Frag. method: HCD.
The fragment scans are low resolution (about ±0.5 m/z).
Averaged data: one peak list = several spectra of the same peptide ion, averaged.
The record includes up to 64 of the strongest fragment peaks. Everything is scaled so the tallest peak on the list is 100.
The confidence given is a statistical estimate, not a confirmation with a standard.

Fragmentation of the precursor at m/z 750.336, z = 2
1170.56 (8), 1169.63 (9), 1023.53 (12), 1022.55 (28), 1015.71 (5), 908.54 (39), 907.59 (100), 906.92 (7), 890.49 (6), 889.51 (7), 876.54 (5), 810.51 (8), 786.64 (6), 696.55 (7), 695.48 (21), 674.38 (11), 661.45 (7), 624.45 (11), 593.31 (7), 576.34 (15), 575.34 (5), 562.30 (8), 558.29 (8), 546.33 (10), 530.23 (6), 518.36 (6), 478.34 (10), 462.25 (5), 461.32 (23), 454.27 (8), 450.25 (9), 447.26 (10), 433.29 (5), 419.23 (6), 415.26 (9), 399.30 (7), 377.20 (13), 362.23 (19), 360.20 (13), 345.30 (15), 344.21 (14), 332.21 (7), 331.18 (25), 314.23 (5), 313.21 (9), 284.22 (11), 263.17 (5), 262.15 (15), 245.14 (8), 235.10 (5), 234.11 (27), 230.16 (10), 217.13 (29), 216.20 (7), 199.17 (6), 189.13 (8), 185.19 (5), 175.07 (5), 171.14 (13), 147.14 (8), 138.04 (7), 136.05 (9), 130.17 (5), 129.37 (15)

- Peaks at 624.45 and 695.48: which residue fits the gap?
  The spacing comes out at 71.03. That corresponds to alanine (A), residue mass 71.04.

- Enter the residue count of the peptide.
  Peptide length = 13 residues.

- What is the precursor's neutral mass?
  Subtract 1.00728 from the m/z and multiply the result by 2: 1498.657 Da.

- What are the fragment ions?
  136.05 Y immonium
147.14 y1
189.13 a2
199.17 b2-18
216.20 y2-18
217.13 b2
234.11 y2
313.21 b3-18
331.18 b3
344.21 y3-18
345.30 y3-17
362.23 y3
450.25 a4
454.27 y8(2+)
461.32 y4
462.25 y4 isotope
478.34 b4
575.34 b5-18
576.34 b5-17 or y10-18(2+)
593.31 b5
624.45 y5
695.48 y6
696.55 y6 isotope
810.51 y7
876.54 b8
889.51 y8-18
907.59 y8
908.54 y8 isotope
1022.55 y9
1023.53 y9 isotope
1169.63 y10
1170.56 y10 isotope

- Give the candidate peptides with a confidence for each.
  TDNFDPDAYVQSK
Chance of being right: 0.99

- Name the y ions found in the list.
  y1, y2, y3, y4, y5, y6, y7, y8, y9 and y10.

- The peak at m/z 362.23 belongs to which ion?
  That's y3 at m/z 362.23, in other words the last 3 residues (QSK), charge 1+.

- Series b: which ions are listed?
  b2, b3, b4, b5 and b8.